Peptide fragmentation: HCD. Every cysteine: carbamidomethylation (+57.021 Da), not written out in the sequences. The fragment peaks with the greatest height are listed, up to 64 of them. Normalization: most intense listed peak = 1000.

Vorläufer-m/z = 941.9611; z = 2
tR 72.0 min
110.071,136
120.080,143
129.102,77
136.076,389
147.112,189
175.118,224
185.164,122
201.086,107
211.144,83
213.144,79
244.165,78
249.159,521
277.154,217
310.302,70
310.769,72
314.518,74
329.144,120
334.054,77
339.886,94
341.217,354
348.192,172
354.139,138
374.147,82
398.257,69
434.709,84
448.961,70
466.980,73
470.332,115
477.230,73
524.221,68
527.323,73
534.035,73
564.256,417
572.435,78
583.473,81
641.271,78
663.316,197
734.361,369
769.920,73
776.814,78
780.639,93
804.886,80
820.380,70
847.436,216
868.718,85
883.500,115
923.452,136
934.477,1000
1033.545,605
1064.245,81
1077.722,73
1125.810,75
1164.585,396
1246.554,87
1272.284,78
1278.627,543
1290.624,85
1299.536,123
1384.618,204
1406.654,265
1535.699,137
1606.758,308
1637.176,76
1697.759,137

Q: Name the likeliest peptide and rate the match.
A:
1. YIAEQNMVSIAVGCATR 99%

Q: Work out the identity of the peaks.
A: {"136.076": "imm(Y)", "175.118": "y1+", "201.086": "int(AE)", "249.159": "a2+", "277.154": "b2+", "329.144": "int(AEQ)", "341.217": "int(IAVG)", "348.192": "b3+", "374.147": "int(QNM)", "477.230": "b4+", "564.256": "y5+", "663.316": "y6+", "734.361": "y7+", "847.436": "y8+", "934.477": "y9+", "1033.545": "y10+", "1164.585": "y11+", "1278.627": "y12+", "1606.758": "y15+"}

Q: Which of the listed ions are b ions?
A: b2, b3 and b4.

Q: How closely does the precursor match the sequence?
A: The calculated value is m/z 941.9611, and the resulting error is 0.0 ppm.

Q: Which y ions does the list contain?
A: y1, y5, y6, y7, y8, y9, y10, y11, y12 and y15.

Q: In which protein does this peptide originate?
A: Transketolase (TKT, P29401), residues 363 to 379.